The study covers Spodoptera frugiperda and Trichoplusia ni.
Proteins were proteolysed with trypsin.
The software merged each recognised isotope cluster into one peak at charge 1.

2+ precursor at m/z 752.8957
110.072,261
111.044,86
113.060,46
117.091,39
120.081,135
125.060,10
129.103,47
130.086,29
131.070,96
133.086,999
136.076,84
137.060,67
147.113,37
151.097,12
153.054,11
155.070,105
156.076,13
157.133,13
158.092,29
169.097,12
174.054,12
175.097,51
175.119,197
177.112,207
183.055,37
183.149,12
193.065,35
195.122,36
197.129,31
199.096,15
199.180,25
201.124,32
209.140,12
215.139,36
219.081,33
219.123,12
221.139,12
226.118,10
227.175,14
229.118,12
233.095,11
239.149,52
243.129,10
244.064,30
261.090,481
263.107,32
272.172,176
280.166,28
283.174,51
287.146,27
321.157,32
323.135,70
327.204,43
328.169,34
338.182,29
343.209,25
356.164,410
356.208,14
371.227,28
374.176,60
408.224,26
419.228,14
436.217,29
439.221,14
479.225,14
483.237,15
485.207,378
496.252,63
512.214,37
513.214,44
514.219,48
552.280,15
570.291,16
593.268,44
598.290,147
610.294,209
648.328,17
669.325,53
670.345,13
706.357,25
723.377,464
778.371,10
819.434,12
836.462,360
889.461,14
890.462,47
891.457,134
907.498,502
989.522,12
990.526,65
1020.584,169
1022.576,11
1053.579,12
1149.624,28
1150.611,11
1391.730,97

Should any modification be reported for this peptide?
Yep: cyclisation to pyroglutamate on the N-terminus.

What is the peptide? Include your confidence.
(-17.03)-QLMELAIINGTYR
Est. probability: 99%

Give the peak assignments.
136.076 -> imm. Y, 158.092 -> y1-NH3, 175.119 -> y1, 197.129 -> a2, 199.180 -> int(II-CO), 227.175 -> int(II), 233.095 -> int(ME-CO), 261.090 -> int(ME), 321.157 -> y2-NH3, 328.169 -> a3, 338.182 -> y2, 356.164 -> b3, 374.176 -> int(LME), 479.225 -> y4-NH3, 485.207 -> b4, 496.252 -> y4, 570.291 -> a5, 593.268 -> y5-NH3, 598.290 -> b5, 610.294 -> y5, 669.325 -> b6, 706.357 -> y6-NH3, 723.377 -> y6, 819.434 -> y7-NH3, 836.462 -> y7, 907.498 -> y8, 1020.584 -> y9, 1149.624 -> y10

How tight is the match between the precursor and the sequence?
Calc. m/z 752.8951, error +0.9 ppm.

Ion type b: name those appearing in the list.
b3, b4, b5 and b6.

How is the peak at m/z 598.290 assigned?
m/z 598.290: b5, the first 5 residues (QLMEL), charge 1+.

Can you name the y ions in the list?
y1, y2, y4, y5, y6, y7, y8, y9 and y10.